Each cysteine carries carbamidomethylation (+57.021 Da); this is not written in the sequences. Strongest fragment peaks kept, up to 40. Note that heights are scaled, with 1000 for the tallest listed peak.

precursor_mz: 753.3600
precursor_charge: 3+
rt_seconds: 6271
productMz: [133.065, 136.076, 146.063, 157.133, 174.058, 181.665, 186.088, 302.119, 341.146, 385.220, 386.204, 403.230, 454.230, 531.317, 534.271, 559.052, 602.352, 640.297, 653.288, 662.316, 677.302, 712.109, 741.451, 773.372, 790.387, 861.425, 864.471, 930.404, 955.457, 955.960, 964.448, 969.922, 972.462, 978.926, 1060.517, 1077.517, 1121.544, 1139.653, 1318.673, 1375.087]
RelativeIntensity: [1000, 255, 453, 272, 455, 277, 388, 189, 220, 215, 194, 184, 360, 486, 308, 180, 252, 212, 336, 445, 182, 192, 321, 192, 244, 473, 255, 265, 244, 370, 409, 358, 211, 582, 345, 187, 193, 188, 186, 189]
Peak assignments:
136.076: Y immonium
186.088: b2
677.302: y6
955.457: y18(2+)
955.960: y18(2+) M+1
964.448: y9
1060.517: y10-17
1318.673: y13
Top hit: ANYPAEYMAGLLTSVGDDKDK (90%)
Modified residues: none
Calculated monoisotopic mass: 2257.0573 Da
Backbone bonds with an ion: 5 of 20
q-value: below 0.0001
Species: Mycobacterium tuberculosis
Precursor neutral mass: 2257.058 Da
Residues whose order the peaks leave open: A1-N2, P4-M8, A9-L12, T13-V15, G16-K21

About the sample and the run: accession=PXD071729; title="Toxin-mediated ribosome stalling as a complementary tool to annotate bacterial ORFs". The origin of the sample is Mycobacterium tuberculosis H37Rv. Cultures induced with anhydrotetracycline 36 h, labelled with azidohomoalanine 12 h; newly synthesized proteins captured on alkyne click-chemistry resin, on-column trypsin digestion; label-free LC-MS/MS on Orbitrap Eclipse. Digested with trypsin. The instrument used was Orbitrap Eclipse.